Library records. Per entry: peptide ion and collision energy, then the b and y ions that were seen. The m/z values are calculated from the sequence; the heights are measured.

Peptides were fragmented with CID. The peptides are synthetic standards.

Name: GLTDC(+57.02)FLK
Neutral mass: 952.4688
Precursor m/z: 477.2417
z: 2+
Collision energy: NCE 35
m/z | Abundance | Annotation
147.113 | 4.60 | y1
171.113 | 16.52 | b2
260.197 | 2.94 | y2
272.160 | 8.11 | b3
284.152 | 0.27 | y4²⁺
341.665 | 0.14 | y5²⁺
387.187 | 3.07 | b4
392.189 | 32.03 | y6²⁺
407.265 | 1.68 | y3
547.218 | 1.32 | b5
567.296 | 5.94 | y4
682.323 | 18.87 | y5
694.286 | 2.96 | b6
783.371 | 100.00 | y6
807.371 | 25.46 | b7

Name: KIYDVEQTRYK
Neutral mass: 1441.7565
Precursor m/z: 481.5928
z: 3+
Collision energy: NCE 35
m/z | Abundance | Annotation
147.113 | 2.98 | y1
203.128 | 0.21 | b3²⁺
242.186 | 2.65 | b2
284.166 | 2.01 | y4²⁺
310.176 | 4.53 | y2
348.195 | 8.26 | y5²⁺
374.697 | 4.46 | b6²⁺
405.250 | 2.03 | b3
412.717 | 4.95 | y6²⁺
438.727 | 8.83 | b7²⁺
462.251 | 48.97 | y7²⁺
466.277 | 10.96 | y3
520.277 | 18.38 | b4
567.301 | 15.09 | b9²⁺
567.325 | 15.09 | y4
601.296 | 56.05 | y9²⁺
619.345 | 8.61 | b5
648.833 | 19.31 | b10²⁺
657.838 | 100.00 | y10²⁺
695.383 | 10.87 | y5
748.388 | 4.43 | b6
824.426 | 2.45 | y6
876.446 | 0.36 | b7
923.495 | 0.91 | y7
977.494 | 0.10 | b8
1038.521 | 0.59 | y8
1201.585 | 0.03 | y9

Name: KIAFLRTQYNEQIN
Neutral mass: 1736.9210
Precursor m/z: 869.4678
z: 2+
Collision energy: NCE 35
m/z | Abundance | Annotation
242.186 | 0.05 | b2
246.145 | 0.13 | y2
313.223 | 0.53 | b3
374.203 | 1.05 | y3
460.292 | 1.01 | b4
503.246 | 0.65 | y4
561.327 | 0.47 | b9²⁺
573.376 | 3.09 | b5
583.283 | 0.40 | y9²⁺
617.289 | 2.10 | y5
618.348 | 2.83 | b10²⁺
682.870 | 9.17 | b11²⁺
713.360 | 0.85 | y11²⁺
729.477 | 10.28 | b6
746.899 | 52.78 | b12²⁺
748.878 | 0.83 | y12²⁺
803.441 | 100.00 | b13²⁺
805.420 | 4.06 | y13²⁺
830.525 | 3.78 | b7
908.411 | 0.68 | y7
958.583 | 9.84 | b8
1009.458 | 1.45 | y8
1121.647 | 9.87 | b9
1165.560 | 3.84 | y9
1235.690 | 6.63 | b10
1278.644 | 3.14 | y10
1364.732 | 11.02 | b11
1425.712 | 2.61 | y11
1492.791 | 2.10 | b12
1496.749 | 4.64 | y12
1605.875 | 0.12 | b13
1609.833 | 1.40 | y13

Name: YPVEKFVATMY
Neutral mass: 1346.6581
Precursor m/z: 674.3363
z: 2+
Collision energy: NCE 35
m/z | Abundance | Annotation
182.081 | 0.10 | y1
261.123 | 14.17 | b2
309.168 | 1.44 | b5²⁺
313.122 | 40.26 | y2
360.192 | 11.14 | b3
414.169 | 12.24 | y3
430.223 | 1.25 | y7²⁺
432.237 | 3.03 | b7²⁺
467.755 | 4.43 | b8²⁺
485.206 | 17.69 | y4
489.234 | 16.70 | b4
518.279 | 15.26 | b9²⁺
544.278 | 8.41 | y9²⁺
583.799 | 100.00 | b10²⁺
584.275 | 35.57 | y5
592.805 | 77.98 | y10²⁺
617.329 | 15.15 | b5
731.343 | 6.60 | y6
764.398 | 9.32 | b6
859.438 | 20.00 | y7
863.466 | 53.17 | b7
934.503 | 50.24 | b8
988.481 | 31.47 | y8
1035.551 | 68.21 | b9
1087.549 | 35.18 | y9
1166.591 | 26.56 | b10
1184.602 | 5.69 | y10

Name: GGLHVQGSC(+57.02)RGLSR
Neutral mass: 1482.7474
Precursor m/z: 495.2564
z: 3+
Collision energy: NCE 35
m/z | Abundance | Annotation
175.119 | 1.85 | y1
183.100 | 0.33 | b4²⁺
188.121 | 0.06 | y3²⁺
228.134 | 1.36 | b3
232.634 | 0.22 | b5²⁺
262.151 | 1.28 | y2
294.682 | 1.11 | y5²⁺
296.664 | 0.51 | b6²⁺
325.174 | 0.27 | b7²⁺
365.193 | 20.30 | b4
368.690 | 0.76 | b8²⁺
374.698 | 1.91 | y6²⁺
375.235 | 1.17 | y3
418.214 | 3.91 | y7²⁺
432.257 | 6.75 | y4
446.725 | 34.70 | y8²⁺
464.262 | 26.55 | b5
510.754 | 59.62 | y9²⁺
526.756 | 3.20 | b10²⁺
555.267 | 0.93 | b11²⁺
560.288 | 100.00 | y10²⁺
592.320 | 7.07 | b6
611.809 | 3.68 | b12²⁺
628.817 | 75.55 | y11²⁺
649.342 | 1.86 | b7
655.325 | 5.19 | b13²⁺
685.359 | 4.20 | y12²⁺
736.374 | 0.70 | b8
748.388 | 0.04 | y6
835.420 | 0.18 | y7
892.442 | 0.11 | y8
896.404 | 0.37 | b9
1109.527 | 0.04 | b11

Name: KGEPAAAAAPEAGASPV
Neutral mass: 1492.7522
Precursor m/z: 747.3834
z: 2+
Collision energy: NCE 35
m/z | Abundance | Annotation
215.139 | 12.63 | y2
302.171 | 10.24 | y3
315.166 | 1.61 | b3
373.208 | 0.55 | y4
384.206 | 0.27 | b9²⁺
412.219 | 1.50 | b4
430.230 | 1.70 | y5
432.732 | 0.05 | b10²⁺
483.256 | 2.56 | b5
497.254 | 0.92 | b11²⁺
501.267 | 8.74 | y6
532.772 | 1.05 | b12²⁺
554.293 | 6.36 | b6
561.283 | 3.98 | b13²⁺
596.801 | 13.65 | b14²⁺
625.330 | 8.29 | b7
630.309 | 1.05 | y7
640.318 | 46.58 | b15²⁺
688.844 | 4.56 | b16²⁺
696.367 | 22.18 | b8
727.362 | 43.58 | y8
767.405 | 47.41 | b9
798.399 | 19.20 | y9
864.457 | 0.77 | b10
869.436 | 5.50 | y10
940.473 | 5.70 | y11
993.500 | 15.44 | b11
1011.511 | 1.70 | y12
1064.537 | 9.20 | b12
1082.548 | 0.03 | y13
1121.559 | 3.09 | b13
1179.600 | 3.53 | y14
1192.596 | 29.17 | b14
1279.628 | 100.00 | b15
1308.643 | 0.28 | y15
1365.664 | 0.03 | y16

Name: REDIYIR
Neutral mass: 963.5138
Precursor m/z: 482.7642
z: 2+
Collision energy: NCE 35
m/z | Abundance | Annotation
175.119 | 24.68 | y1
282.679 | 0.10 | y4²⁺
286.151 | 6.23 | b2
288.203 | 2.66 | y2
339.166 | 0.86 | b5²⁺
340.192 | 0.07 | y5²⁺
395.708 | 0.48 | b6²⁺
401.178 | 81.20 | b3
451.266 | 6.11 | y3
514.262 | 11.34 | b4
564.350 | 100.00 | y4
677.325 | 35.16 | b5
679.377 | 19.54 | y5
790.409 | 49.19 | b6
808.420 | 15.34 | y6

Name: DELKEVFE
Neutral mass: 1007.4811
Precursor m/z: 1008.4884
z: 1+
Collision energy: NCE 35
m/z | Abundance | Annotation
295.129 | 0.55 | y2
358.161 | 7.33 | b3
394.197 | 0.08 | y3
486.256 | 9.02 | b4
523.240 | 1.42 | y4
615.298 | 40.31 | b5
651.335 | 13.42 | y5
714.367 | 100.00 | b6
764.419 | 20.68 | y6
861.435 | 79.30 | b7
893.461 | 11.66 | y7

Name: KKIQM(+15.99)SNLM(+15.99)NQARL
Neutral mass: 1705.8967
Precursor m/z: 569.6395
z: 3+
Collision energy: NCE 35
m/z | Abundance | Annotation
180.124 | 2.28 | y3²⁺
244.153 | 1.32 | y4²⁺
257.197 | 2.45 | b2
288.203 | 11.47 | y2
301.174 | 3.55 | y5²⁺
323.191 | 0.78 | b5²⁺
359.240 | 32.50 | y3
366.707 | 2.72 | b6²⁺
370.281 | 10.14 | b3
374.692 | 16.15 | y6²⁺
423.729 | 11.12 | b7²⁺
431.234 | 25.61 | y7²⁺
480.271 | 26.76 | b8²⁺
487.299 | 27.25 | y4
488.256 | 14.17 | y8²⁺
498.340 | 8.46 | b4
553.788 | 18.41 | b9²⁺
601.342 | 100.00 | y5
605.289 | 5.38 | y10²⁺
610.810 | 10.25 | b10²⁺
645.375 | 7.12 | b5
669.319 | 7.78 | y11²⁺
674.839 | 18.80 | b11²⁺
710.358 | 9.58 | b12²⁺
725.861 | 9.02 | y12²⁺
732.407 | 7.06 | b6
748.377 | 55.96 | y6
788.408 | 11.91 | b13²⁺
789.908 | 17.13 | y13²⁺
846.450 | 12.30 | b7
861.461 | 15.59 | y7
959.534 | 7.19 | b8
975.504 | 2.49 | y8
1062.536 | 1.96 | y9
1106.570 | 0.99 | b9
1209.571 | 0.37 | y10
1220.613 | 0.30 | b10
1348.671 | 0.05 | b11

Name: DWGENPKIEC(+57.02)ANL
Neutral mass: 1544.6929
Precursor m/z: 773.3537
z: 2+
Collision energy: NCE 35
m/z | Abundance | Annotation
246.145 | 4.40 | y2
302.114 | 8.27 | b2
317.182 | 1.88 | y3
359.135 | 2.94 | b3
414.188 | 0.73 | b7²⁺
424.221 | 0.40 | y7²⁺
477.213 | 6.26 | y4
488.178 | 7.34 | b4
535.251 | 0.81 | b9²⁺
594.290 | 0.67 | y10²⁺
602.221 | 15.71 | b5
606.255 | 5.87 | y5
615.266 | 6.01 | b10²⁺
622.801 | 5.50 | y11²⁺
650.785 | 14.86 | b11²⁺
699.273 | 19.29 | b6
707.806 | 100.00 | b12²⁺
715.840 | 10.60 | y12²⁺
719.339 | 8.54 | y6
827.368 | 3.34 | b7
847.434 | 1.86 | y7
940.452 | 13.09 | b8
944.487 | 26.95 | y8
1058.530 | 14.38 | y9
1069.495 | 16.63 | b9
1187.573 | 2.34 | y10
1229.526 | 8.51 | b10
1244.594 | 9.27 | y11
1300.563 | 22.71 | b11
1414.606 | 0.37 | b12

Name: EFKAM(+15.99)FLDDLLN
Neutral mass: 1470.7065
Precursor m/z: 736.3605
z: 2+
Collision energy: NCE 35
m/z | Abundance | Annotation
246.145 | 3.89 | y2
277.118 | 2.48 | b2
359.229 | 1.91 | y3
405.213 | 4.91 | b3
442.223 | 0.35 | b7²⁺
474.256 | 2.93 | y4
476.250 | 4.44 | b4
557.250 | 8.62 | b9²⁺
589.283 | 9.58 | y5
613.792 | 64.55 | b10²⁺
623.286 | 29.57 | b5
670.334 | 100.00 | b11²⁺
671.839 | 10.94 | y11²⁺
702.367 | 6.53 | y6
770.354 | 13.73 | b6
849.435 | 11.95 | y7
883.438 | 25.27 | b7
996.471 | 2.91 | y8
998.465 | 22.58 | b8
1067.508 | 6.20 | y9
1113.492 | 17.65 | b9
1195.603 | 4.95 | y10
1226.576 | 40.26 | b10
1339.660 | 4.94 | b11
1342.671 | 0.44 | y11